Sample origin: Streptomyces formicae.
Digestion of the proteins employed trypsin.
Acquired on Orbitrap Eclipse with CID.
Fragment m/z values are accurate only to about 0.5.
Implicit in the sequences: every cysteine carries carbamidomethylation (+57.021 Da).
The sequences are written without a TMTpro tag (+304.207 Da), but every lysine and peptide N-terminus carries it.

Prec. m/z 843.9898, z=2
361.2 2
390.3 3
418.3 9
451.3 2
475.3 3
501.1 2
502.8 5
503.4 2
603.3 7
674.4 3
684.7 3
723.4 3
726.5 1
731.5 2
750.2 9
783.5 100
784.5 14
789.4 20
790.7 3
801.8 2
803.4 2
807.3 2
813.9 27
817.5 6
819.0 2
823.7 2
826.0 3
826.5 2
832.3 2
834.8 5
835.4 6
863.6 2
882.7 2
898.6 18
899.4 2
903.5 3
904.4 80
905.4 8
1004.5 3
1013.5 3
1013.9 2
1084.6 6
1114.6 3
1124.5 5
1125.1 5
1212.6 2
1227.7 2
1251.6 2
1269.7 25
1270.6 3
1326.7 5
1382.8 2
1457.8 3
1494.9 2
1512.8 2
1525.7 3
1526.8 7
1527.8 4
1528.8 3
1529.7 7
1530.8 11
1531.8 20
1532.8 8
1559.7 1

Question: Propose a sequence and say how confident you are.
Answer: LGQADDPLLVSVR (99%)

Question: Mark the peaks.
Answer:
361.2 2 y3
390.3 3 a1
418.3 9 b1
451.3 2 ?
475.3 3 b2
501.1 2 ?
502.8 5 ?
503.4 2 ?
603.3 7 b3
674.4 3 b4
684.7 3 ?
723.4 3 ?
726.5 1 ?
731.5 2 ?
750.2 9 ?
783.5 100 y7
784.5 14 y7 13C
789.4 20 b5
790.7 3 ?
801.8 2 ?
803.4 2 ?
807.3 2 ?
813.9 27 ?
817.5 6 ?
819.0 2 ?
823.7 2 ?
826.0 3 ?
826.5 2 ?
832.3 2 ?
834.8 5 ?
835.4 6 ?
863.6 2 ?
882.7 2 ?
898.6 18 y8
899.4 2 y8 13C
903.5 3 ?
904.4 80 b6
905.4 8 b6 13C
1004.5 3 ?
1013.5 3 y9
1013.9 2 ?
1084.6 6 y10
1114.6 3 b8
1124.5 5 ?
1125.1 5 ?
1212.6 2 y11
1227.7 2 b9
1251.6 2 y12-H2O
1269.7 25 y12
1270.6 3 y12 13C
1326.7 5 b10
1382.8 2 ?
1457.8 3 ?
1494.9 2 b12-H2O
1512.8 2 b12
1525.7 3 ?
1526.8 7 ?
1527.8 4 ?
1528.8 3 ?
1529.7 7 ?
1530.8 11 ?
1531.8 20 ?
1532.8 8 ?
1559.7 1 ?

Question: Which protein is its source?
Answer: Pyruvate, phosphate dikinase (KY5_2558, A0A291Q7S1), residues 93 to 105; number of other genes with the same peptide: 1.

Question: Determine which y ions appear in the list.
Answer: y3, y7, y8, y9, y10, y11 and y12.

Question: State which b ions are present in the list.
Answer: b1, b2, b3, b4, b5, b6, b8, b9, b10 and b12.

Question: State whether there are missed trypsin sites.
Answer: No site was missed.